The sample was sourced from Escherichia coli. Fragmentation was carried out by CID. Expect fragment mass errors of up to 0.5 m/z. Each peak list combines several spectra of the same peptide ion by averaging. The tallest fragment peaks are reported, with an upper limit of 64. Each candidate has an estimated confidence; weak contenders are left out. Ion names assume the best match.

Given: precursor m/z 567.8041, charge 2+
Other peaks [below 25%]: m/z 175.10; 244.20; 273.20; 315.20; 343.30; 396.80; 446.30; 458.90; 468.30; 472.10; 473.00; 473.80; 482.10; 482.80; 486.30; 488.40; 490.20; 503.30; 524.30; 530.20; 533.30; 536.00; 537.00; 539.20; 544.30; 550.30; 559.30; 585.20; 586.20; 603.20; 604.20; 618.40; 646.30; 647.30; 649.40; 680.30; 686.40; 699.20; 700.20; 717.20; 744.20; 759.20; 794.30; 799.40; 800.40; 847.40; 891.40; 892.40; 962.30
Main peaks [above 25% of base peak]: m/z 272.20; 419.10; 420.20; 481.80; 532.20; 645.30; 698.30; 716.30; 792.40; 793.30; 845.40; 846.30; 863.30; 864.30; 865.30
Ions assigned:
y1	175.10
y2	272.20
y3	419.10
y4	532.20
y5	645.30
y6	792.40
y6^2+	396.80
y7	891.40
y7^2+	446.30
y8^2+	481.80
b4	343.30
b5	490.20
b6	603.20
b7	716.30
b8	863.30
b5-H2O	472.10
b6-H2O	585.20
b7-H2O	698.30
b8-H2O	845.40
a4	315.20
y3 isotope	420.20
y4 isotope	533.30
b6-H2O isotope	586.20
b6 isotope	604.20
y5 isotope	646.30
b7-H2O isotope	699.20
y6 isotope	793.30
y7 isotope	892.40
Peptide: TAAVM[+15.9949]LLM[+15.9949]PR
Match confidence: 0.99
Competing matches: nothing close
Modifications: oxidation on M5 and oxidation on M8; Elemental formula: C48H87N13O14S2; Calculated monoisotopic mass: 1133.5937 Da; Share of listed intensity explained: 65%; Backbone bonds with an ion: 8 of 9; From protein: PTS system galactitol-specific EIIC component (gatC, P69831); Residues: 253-262; Stretches of unproven order: T1-A2